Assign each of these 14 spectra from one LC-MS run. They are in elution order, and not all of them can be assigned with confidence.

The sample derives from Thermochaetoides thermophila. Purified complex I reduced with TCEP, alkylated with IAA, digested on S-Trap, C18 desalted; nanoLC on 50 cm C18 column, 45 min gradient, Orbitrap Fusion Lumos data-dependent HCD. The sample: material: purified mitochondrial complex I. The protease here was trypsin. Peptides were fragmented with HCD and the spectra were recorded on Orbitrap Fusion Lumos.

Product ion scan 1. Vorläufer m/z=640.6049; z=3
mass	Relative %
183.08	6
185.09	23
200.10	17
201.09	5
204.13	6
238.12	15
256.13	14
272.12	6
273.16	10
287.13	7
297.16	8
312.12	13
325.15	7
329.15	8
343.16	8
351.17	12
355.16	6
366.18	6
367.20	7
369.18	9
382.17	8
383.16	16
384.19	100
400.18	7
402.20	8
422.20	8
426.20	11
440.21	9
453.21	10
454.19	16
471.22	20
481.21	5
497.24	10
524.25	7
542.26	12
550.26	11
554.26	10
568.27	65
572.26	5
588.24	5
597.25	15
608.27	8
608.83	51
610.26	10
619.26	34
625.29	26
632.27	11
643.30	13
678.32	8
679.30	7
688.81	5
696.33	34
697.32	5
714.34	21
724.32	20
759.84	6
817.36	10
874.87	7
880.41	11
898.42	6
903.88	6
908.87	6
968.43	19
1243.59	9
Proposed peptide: NGDDAAGDHVGLDNSDYGK 90%
Calculated mass: 1918.7929 Da | Error: -0.0 ppm | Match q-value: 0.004 | Organism: Chaetomium thermophilum
Peak identities:
y_2 204.13
y_3 367.20
y_9 968.43
y_13++ 688.81
y_14++ 724.32
y_15++ 759.84
y_16++ 817.36
y_17++ 874.87
b_13++ 619.26
b_13-H2O++ 610.26

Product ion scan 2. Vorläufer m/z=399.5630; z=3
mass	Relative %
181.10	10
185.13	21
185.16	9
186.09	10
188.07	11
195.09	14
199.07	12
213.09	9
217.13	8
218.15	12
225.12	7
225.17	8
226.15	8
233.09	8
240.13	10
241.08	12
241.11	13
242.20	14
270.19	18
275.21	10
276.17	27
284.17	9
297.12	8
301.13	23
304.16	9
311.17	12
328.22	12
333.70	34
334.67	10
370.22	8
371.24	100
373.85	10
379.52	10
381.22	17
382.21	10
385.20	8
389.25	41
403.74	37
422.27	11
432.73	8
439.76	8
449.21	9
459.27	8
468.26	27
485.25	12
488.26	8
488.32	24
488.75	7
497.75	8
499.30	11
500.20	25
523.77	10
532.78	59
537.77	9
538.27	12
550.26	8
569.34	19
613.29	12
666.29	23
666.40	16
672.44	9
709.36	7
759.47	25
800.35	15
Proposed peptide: GSVGHSALVITR 85% or something else 15%
Calculated mass: 1195.6673 Da | Error: -0.1 ppm | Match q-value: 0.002 | Organism: Chaetomium thermophilum
Peak identities:
y_2 276.17
y_3 389.25
y_4 488.32
y_6 672.44
y_7 759.47
b_8 709.36
y_3-H2O 371.24
y_8-H2O++ 439.76

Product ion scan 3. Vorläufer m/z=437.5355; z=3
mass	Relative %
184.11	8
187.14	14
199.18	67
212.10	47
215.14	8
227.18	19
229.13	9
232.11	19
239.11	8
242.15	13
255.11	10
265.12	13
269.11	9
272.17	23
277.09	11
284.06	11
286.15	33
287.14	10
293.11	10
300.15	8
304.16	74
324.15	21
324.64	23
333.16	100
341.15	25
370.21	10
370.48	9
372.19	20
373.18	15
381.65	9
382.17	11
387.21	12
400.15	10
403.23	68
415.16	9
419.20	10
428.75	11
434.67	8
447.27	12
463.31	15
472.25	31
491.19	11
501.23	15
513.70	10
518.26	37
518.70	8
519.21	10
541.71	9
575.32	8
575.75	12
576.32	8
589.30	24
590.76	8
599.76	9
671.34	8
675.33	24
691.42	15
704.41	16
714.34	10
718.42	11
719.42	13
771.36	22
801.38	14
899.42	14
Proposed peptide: unknown

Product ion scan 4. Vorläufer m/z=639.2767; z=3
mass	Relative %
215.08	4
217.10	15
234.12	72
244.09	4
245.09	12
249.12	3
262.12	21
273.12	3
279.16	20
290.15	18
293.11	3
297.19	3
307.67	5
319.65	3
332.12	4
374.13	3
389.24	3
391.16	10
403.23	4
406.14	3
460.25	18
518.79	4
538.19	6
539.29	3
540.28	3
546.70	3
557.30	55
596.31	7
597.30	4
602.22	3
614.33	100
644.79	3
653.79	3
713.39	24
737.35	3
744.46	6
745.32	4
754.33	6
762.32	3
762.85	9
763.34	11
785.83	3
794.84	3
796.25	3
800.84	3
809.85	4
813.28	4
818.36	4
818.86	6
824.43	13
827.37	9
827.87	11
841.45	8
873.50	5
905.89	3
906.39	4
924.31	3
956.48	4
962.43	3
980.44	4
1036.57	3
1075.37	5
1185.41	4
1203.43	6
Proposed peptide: none found

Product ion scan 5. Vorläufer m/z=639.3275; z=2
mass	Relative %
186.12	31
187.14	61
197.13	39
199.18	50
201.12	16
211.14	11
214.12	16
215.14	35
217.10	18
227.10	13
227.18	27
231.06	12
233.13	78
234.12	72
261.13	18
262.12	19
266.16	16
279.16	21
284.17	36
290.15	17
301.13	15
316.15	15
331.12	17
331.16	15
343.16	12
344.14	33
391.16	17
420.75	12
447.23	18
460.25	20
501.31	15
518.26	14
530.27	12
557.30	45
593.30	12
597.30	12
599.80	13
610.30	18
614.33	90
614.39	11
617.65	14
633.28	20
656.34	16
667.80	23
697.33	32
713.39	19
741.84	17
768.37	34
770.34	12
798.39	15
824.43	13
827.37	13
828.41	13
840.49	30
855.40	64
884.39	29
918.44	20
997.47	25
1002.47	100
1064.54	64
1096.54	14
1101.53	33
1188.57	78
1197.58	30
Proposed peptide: not identified
A peptide near this m/z would explain some peaks: M[+15.9949]LNDIITVINHDGANEK, charge 3, m/z 638.32; its peaks: b_2 261.13, y_5 518.26, y_6 633.28, y_7 770.34, y_8 884.39, y_9 997.47, y_10 1096.54, y_11 1197.58

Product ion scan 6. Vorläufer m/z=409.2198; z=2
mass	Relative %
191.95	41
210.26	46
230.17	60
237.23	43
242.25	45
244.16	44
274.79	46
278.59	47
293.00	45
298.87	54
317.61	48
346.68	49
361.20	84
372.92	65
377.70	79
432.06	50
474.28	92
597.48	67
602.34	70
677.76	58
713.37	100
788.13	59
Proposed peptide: no confident match

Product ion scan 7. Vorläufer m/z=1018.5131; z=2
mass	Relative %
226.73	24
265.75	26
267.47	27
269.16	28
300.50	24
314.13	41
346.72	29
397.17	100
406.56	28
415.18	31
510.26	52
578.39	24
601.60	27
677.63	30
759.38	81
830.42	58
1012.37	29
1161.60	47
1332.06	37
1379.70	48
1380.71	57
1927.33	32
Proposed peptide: [+42.0106]-AEATIEPGAPNLNLTPEEK 60% or something else 40%
Peak identities:
y_7 830.42
y_13 1379.70
b_3 314.13
b_4 415.18
b_4-H2O 397.17
b_5-H2O 510.26
y_13 isotope 1380.71

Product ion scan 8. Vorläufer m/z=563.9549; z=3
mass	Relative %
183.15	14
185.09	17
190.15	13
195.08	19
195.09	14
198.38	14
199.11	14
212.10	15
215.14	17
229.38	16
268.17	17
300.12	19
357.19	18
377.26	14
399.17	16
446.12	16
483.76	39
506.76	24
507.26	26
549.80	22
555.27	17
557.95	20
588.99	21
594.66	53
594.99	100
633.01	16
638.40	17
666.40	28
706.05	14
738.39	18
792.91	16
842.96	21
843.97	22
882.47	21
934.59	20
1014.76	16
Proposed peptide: none found

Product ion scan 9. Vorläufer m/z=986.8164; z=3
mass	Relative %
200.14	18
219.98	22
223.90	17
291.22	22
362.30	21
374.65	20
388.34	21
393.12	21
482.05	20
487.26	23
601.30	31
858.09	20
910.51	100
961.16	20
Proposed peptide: GLFSHSSPPVDNLFNSAYDPLVNPSQR 60% or something else 40%
Peak identities:
y_4 487.26
y_5 601.30
y_8 910.51

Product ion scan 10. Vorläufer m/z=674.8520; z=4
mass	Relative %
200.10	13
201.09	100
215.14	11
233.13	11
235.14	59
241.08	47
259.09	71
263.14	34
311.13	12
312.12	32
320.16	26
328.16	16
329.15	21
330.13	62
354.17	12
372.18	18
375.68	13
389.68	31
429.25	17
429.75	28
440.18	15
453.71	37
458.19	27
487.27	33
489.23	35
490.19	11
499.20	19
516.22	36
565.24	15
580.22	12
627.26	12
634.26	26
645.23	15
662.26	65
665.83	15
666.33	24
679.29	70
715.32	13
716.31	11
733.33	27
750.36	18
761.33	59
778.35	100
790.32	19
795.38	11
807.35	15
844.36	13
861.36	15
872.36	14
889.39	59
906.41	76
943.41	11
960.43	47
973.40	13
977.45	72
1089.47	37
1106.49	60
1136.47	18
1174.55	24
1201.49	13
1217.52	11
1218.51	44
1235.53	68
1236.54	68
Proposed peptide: no reliable match

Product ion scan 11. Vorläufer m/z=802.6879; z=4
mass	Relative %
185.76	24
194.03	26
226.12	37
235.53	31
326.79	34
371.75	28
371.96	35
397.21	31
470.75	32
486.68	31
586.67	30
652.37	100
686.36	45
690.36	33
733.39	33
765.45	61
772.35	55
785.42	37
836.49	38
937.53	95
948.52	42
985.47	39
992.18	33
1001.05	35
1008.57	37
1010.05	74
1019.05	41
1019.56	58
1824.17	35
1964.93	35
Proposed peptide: no peptide assigned

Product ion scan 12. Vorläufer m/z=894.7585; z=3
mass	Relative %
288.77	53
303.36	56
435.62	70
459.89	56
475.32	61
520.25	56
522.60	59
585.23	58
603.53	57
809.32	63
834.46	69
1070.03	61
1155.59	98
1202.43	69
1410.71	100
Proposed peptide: STSGAC[+57.0215]TPTSPGPAPSAFSSFWGGLVR 60% or something else 40%
Peak identities:
y_7 834.46
y_10 1155.59
y_13 1410.71

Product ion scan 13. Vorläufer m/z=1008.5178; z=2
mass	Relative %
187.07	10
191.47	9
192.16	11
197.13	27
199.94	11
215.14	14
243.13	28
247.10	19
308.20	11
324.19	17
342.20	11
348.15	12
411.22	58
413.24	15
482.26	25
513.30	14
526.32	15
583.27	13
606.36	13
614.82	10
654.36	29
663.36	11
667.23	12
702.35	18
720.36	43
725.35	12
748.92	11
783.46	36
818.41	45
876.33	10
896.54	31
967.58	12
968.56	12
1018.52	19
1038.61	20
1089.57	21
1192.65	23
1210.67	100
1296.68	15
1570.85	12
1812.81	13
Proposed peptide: none found

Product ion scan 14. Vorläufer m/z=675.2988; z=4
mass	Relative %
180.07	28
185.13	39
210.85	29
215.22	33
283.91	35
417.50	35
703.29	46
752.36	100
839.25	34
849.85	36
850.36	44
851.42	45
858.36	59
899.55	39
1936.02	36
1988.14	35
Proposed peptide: no confident match